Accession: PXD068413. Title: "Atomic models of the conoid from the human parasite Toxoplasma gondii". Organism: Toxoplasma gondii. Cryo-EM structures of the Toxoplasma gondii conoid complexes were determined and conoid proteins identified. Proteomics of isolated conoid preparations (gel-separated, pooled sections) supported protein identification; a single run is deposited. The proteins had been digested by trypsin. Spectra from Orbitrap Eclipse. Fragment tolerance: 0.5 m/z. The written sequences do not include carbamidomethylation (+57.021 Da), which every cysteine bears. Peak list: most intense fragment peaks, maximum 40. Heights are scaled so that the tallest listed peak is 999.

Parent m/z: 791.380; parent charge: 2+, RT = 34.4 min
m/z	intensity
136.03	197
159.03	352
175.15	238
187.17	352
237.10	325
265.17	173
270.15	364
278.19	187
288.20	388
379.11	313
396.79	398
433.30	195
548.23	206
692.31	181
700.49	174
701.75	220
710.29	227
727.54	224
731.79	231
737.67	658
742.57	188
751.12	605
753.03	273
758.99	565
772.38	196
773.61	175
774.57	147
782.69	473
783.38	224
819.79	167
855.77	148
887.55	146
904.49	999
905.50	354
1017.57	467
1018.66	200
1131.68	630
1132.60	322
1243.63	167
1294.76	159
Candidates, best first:
1. SVTYNIDPSQNSTR, probability 99%
Modifications: none; Monoisotopic mass: 1580.7431 Da; Share of listed intensity explained: 51%; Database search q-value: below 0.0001; Source protein: Serine-rich adhesin platelets domain-containing (TGME49_310970, S8EYB9); Location: 3135-3148; Species: Toxoplasma gondii; Order not fixed by the main ion series: S1-V2, D7-P8, S9-T13
Peak labels:
y8 904.49
y10 1131.68
parent-H2O^2+ 782.69
y9 1017.57
b3 288.20
b3-H2O 270.15
y8 isotope 905.50
a2 159.03
b2 187.17
y10 isotope 1132.60
y1 175.15
b5-NH3 548.23
y9 isotope 1018.66
Y immonium 136.03
y7-NH3 772.38
b4-H2O 433.30
y6 692.31
y11 1294.76